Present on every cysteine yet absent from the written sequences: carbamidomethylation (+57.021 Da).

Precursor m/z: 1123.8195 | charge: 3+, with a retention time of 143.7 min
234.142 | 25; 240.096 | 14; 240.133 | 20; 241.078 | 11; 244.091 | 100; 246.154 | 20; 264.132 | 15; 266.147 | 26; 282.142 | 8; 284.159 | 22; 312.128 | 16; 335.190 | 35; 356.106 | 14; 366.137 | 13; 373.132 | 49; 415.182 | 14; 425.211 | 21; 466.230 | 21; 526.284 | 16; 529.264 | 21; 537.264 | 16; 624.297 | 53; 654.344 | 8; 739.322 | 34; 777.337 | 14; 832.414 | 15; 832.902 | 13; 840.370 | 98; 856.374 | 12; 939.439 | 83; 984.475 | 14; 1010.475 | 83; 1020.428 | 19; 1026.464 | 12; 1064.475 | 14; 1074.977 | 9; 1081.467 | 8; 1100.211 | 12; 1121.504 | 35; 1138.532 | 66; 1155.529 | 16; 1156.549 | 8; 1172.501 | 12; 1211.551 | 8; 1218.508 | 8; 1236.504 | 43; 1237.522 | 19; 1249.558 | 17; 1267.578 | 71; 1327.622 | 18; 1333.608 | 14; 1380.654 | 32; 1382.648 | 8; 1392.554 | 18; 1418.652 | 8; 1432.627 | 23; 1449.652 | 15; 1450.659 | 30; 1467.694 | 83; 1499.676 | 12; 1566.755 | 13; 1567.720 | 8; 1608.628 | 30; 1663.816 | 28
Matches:
1. DQEPTTDM(ox)SKQDS(ph)FPVSLEQAVTDSAMTSK (tentative)
2. DQEPTTDM(ox)S(ph)KQDSFPVSLEQAVTDSAMTSK (doubtful)
3. DQEPTT(ph)DM(ox)SKQDSFPVSLEQAVTDSAMTSK (doubtful)
4. DQEPT(ph)TDM(ox)SKQDSFPVSLEQAVTDSAMTSK (doubtful)
The fragments leave the site open.
Measured neutral mass: 3368.437 Da
Annotated peaks, taking the likeliest candidate: 244.091 b2; 840.370 y8; 1467.694 y14; 1010.475 y10; 939.439 y9; 1267.578 y12; 1138.532 y11; 624.297 y6; 373.132 b3; 1121.504 y11-17; 335.190 y3; 739.322 y7; 1380.654 y13; 1608.628 b14-98; 1450.659 y14-17; 1663.816 y16; 266.147 int(PVS-18); 234.142 y2; 284.159 int(PVS); 466.230 y4; 1392.554 b12; 1249.558 y12-18; 526.284 int(PVSLE); 537.264 y5; 832.414 y16(2+); 356.106 b3-17; 415.182 int(PTTD); 1566.755 y15; 654.344 int(PVSLEQ)

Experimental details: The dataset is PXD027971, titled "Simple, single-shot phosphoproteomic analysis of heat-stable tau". The study covers Macaca mulatta and Rattus norvegicus. Sample conditions: material: dorsolateral prefrontal cortex; time: 25.3 years of age; age group: aged; extract: heat-stable fraction, TiO2 phosphopeptide enrichment. The proteins had been digested by trypsin. Analysis was carried out on Q Exactive.